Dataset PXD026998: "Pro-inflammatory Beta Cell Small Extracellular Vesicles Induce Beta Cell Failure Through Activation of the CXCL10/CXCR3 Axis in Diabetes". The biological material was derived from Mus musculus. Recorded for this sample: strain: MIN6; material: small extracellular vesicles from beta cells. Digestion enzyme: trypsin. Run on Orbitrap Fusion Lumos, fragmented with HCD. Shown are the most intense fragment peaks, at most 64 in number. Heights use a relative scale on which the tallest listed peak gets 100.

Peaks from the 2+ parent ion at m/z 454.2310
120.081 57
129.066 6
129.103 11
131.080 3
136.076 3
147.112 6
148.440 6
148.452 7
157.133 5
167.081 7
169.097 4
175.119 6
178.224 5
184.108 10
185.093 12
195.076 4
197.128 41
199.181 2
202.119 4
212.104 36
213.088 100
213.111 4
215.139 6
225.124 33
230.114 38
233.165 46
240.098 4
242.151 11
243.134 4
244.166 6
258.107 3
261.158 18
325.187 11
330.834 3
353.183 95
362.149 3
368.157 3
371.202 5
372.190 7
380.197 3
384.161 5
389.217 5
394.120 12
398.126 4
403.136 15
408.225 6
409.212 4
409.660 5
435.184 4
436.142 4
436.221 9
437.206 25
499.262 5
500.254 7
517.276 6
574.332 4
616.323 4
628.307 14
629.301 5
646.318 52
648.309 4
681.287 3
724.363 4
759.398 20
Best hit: QIFQEDK (favoured); QIFEENK (outside chance)
More than one peptide fits the precursor and some of the fragments.
Assigned peaks (best match):
120.081 57 imm F
129.066 6 n/a
129.103 11 y1-H2O
131.080 3 n/a
136.076 3 n/a
147.112 6 y1
148.440 6 n/a
148.452 7 n/a
157.133 5 n/a
167.081 7 n/a
169.097 4 n/a
175.119 6 n/a
178.224 5 n/a
184.108 10 n/a
185.093 12 n/a
195.076 4 n/a
197.128 41 n/a
199.181 2 n/a
202.119 4 n/a
212.104 36 n/a
213.088 100 n/a
213.111 4 n/a
215.139 6 n/a
225.124 33 b2-NH3
230.114 38 n/a
233.165 46 n/a
240.098 4 n/a
242.151 11 b2
243.134 4 n/a
244.166 6 n/a
258.107 3 n/a
261.158 18 n/a
325.187 11 n/a
330.834 3 n/a
353.183 95 n/a
362.149 3 n/a
368.157 3 n/a
371.202 5 n/a
372.190 7 b3-NH3
380.197 3 n/a
384.161 5 n/a
389.217 5 b3
394.120 12 n/a
398.126 4 n/a
403.136 15 n/a
408.225 6 n/a
409.212 4 n/a
409.660 5 n/a
435.184 4 n/a
436.142 4 n/a
436.221 9 n/a
437.206 25 n/a
499.262 5 b4-H2O
500.254 7 b4-NH3
517.276 6 b4
574.332 4 n/a
616.323 4 n/a
628.307 14 b5-H2O
629.301 5 n/a
646.318 52 b5
648.309 4 n/a
681.287 3 n/a
724.363 4 n/a
759.398 20 n/a